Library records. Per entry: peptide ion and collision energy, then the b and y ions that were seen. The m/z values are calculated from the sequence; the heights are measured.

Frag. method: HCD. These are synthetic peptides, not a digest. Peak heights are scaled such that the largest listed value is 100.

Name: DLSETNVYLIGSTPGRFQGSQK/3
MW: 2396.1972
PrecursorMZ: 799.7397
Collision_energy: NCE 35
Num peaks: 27
138.089 4 y2(2+)
147.113 100 y1
229.118 97 b2
275.171 8 y2
316.150 18 b3
362.203 9 y3
419.225 18 y4
445.193 4 b4
502.767 12 y9(2+)
546.241 4 b5
547.283 6 y5
553.291 7 y10(2+)
596.807 10 y11(2+)
625.318 53 y12(2+)
681.860 50 y13(2+)
738.402 41 y14(2+)
819.934 73 y15(2+)
869.468 16 y16(2+)
907.474 8 y8
926.489 15 y17(2+)
977.013 15 y18(2+)
1004.527 51 y9
1085.050 25 y20(2+)
1105.575 15 y10
1192.607 15 y11
1249.628 58 y12
1362.712 21 y13

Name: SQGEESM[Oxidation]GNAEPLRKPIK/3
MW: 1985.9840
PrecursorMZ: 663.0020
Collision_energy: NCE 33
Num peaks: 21
147.113 9 y1
216.098 53 b2
273.119 11 b3
357.250 13 y3
402.162 4 b4
426.295 5 y7(2+)
485.345 4 y4
490.816 1 y8(2+)
526.335 3 y9(2+)
583.356 2 y10(2+)
611.867 13 y11(2+)
641.446 2 y5
685.385 9 y12(2+)
728.901 26 y13(2+)
793.422 23 y14(2+)
851.583 21 y7
857.943 11 y15(2+)
886.454 100 y16(2+)
980.625 3 y8
1051.662 3 y9
1222.727 3 y11

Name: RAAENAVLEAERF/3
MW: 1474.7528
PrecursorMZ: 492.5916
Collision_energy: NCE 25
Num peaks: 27
166.086 5 y1
214.616 1 b4(2+)
261.637 1 y4(2+)
271.638 5 b5(2+)
299.183 1 b3
307.156 27 b6(2+)
322.187 5 y2
326.158 1 y5(2+)
356.690 13 b7(2+)
382.701 16 y6(2+)
413.233 5 b8(2+)
428.225 4 b4
432.235 2 y7(2+)
451.230 9 y3
477.754 1 b9(2+)
513.272 1 b10(2+)
522.267 38 y4
542.268 29 b5
613.305 100 b6
651.310 54 y5
655.844 3 b12(2+)
712.374 46 b7
764.394 70 y6
825.458 5 b8
863.462 5 y7
934.499 1 y8
954.500 1 b9

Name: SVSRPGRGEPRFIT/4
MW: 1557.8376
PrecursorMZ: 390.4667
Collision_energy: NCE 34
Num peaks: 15
120.066 11 y1
187.108 6 b2
325.851 1 y8(3+)
377.209 2 y10(3+)
393.883 21 b11(3+)
399.222 1 b8(2+)
429.242 2 y11(3+)
442.906 5 b12(3+)
458.253 100 y12(3+)
463.744 3 b9(2+)
491.276 31 y13(3+)
516.783 1 y9(2+)
565.309 28 y10(2+)
633.372 11 y5
819.436 2 y7

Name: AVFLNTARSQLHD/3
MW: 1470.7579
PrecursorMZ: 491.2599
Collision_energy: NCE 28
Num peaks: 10
134.045 15 y1
171.113 17 b2
271.104 10 y2
318.181 4 b3
521.257 22 y9(2+)
577.799 26 y10(2+)
651.333 100 y11(2+)
700.868 3 y12(2+)
927.464 2 y8
1041.507 4 y9

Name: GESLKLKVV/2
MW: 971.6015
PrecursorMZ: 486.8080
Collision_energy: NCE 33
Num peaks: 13
118.086 84 y1
187.071 100 b2
217.155 60 y2
274.103 60 b3
293.718 13 y5(2+)
387.187 22 b4
393.776 37 y7(2+)
428.269 43 b8(2+)
586.429 45 y5
628.366 82 b6
756.461 56 b7
786.545 41 y7
855.530 38 b8

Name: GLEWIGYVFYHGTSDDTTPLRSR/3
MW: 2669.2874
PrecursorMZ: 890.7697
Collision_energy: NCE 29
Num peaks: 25
171.113 17 b2
175.119 3 y1
262.151 1 y2
300.155 17 b3
314.698 1 y5(2+)
415.746 5 y7(2+)
473.259 3 y8(2+)
486.235 16 b4
599.319 5 b5
653.323 6 y12(2+)
656.340 2 b6
721.853 8 y13(2+)
803.384 8 y14(2+)
819.404 1 b7
830.484 9 y7
876.919 20 y15(2+)
926.453 18 y16(2+)
945.511 5 y8
1007.984 13 y17(2+)
1036.495 100 y18(2+)
1093.037 36 y19(2+)
1147.570 1 y10
1186.077 14 y20(2+)
1250.598 6 y21(2+)
1305.639 1 y12

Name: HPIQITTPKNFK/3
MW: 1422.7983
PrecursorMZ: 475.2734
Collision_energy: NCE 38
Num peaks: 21
147.113 18 y1
235.119 61 b2
238.634 13 b4(2+)
294.181 21 y2
317.190 20 y5(2+)
345.700 7 b6(2+)
348.203 30 b3
367.713 2 y6(2+)
396.224 3 b7(2+)
408.224 63 y3
476.262 89 b4
536.319 24 y4
589.346 24 b5
633.372 100 y5
643.877 2 y11(2+)
690.393 9 b6
734.420 19 y6
791.441 5 b7
835.467 18 y7
948.551 11 y8
1076.610 6 y9

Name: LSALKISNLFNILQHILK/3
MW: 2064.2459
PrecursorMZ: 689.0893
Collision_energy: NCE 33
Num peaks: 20
147.113 66 y1
201.123 50 b2
260.197 36 y2
272.160 26 b3
373.281 22 y3
376.245 7 y6(2+)
385.245 28 b4
510.340 51 y4
513.340 11 b5
563.343 10 y9(2+)
626.424 9 b6
638.398 36 y5
713.456 10 b7
751.482 100 y6
827.499 87 b8
841.012 27 y14(2+)
864.567 34 y7
940.583 75 b9
978.609 82 y8
1125.678 27 y9

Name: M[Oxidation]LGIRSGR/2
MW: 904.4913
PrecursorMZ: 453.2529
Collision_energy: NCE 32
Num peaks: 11
175.119 100 y1
232.140 17 y2
261.127 32 b2
294.682 7 y5(2+)
318.148 6 b3
319.172 50 y3
323.193 21 y6(2+)
379.735 39 y7(2+)
475.274 11 y4
587.333 8 b5
731.387 13 b7

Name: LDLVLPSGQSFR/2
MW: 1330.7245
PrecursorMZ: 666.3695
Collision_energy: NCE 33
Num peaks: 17
175.119 3 y1
229.118 12 b2
322.187 1 y2
342.202 37 b3
389.696 9 y7(2+)
409.219 1 y3
441.271 17 b4
446.238 3 y8(2+)
537.278 1 y4
554.355 1 b5
594.299 4 y5
681.331 4 y6
778.384 100 y7
891.468 31 y8
990.537 9 y9
1103.621 2 y10
1218.648 1 y11

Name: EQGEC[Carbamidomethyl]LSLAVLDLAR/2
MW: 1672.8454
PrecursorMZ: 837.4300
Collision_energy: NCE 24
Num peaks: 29
175.119 7 y1
246.156 11 y2
258.108 18 b2
315.130 4 b3
359.240 13 y3
444.173 8 b4
474.267 27 y4
587.351 47 y5
604.203 5 b5
615.847 5 y11(2+)
680.369 1 y12(2+)
686.420 44 y6
708.879 4 y13(2+)
717.287 11 b6
757.457 65 y7
772.909 3 y14(2+)
804.319 4 b7
870.541 38 y8
917.403 6 b8
957.573 100 y9
988.440 5 b9
1070.657 32 y10
1087.509 6 b10
1200.593 2 b11
1230.688 36 y11
1315.620 2 b12
1359.730 5 y12
1416.752 33 y13
1428.704 1 b13